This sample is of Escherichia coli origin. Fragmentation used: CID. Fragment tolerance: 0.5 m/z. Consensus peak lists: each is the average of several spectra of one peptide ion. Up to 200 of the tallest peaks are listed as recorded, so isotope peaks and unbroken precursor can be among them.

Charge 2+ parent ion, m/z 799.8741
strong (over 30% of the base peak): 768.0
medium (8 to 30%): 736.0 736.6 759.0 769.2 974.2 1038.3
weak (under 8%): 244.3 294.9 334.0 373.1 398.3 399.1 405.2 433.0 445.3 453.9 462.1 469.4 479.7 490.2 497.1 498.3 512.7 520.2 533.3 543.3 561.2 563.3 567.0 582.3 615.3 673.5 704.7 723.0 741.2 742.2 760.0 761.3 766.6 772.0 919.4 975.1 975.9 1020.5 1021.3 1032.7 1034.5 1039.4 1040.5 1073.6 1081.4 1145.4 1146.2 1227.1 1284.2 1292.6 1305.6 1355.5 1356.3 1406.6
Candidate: KDAM(ox)VPM(ox)GGLLC(cam)M(ox)K - 90%
Modifications: oxidation on M4, oxidation on M7, carbamidomethylation on C12 and oxidation on M13
Chemical formula: C65H115N17O21S4
Intensity explained: 22%
Assigned peaks:
* 244.3 = b2
* 561.2 = b5
* 736.0 = y13²⁺
* 1038.3 = y9
* 1039.4 = y9 M+1
* 1145.4 = b11
* 1355.5 = y12
* 1356.3 = y12 M+1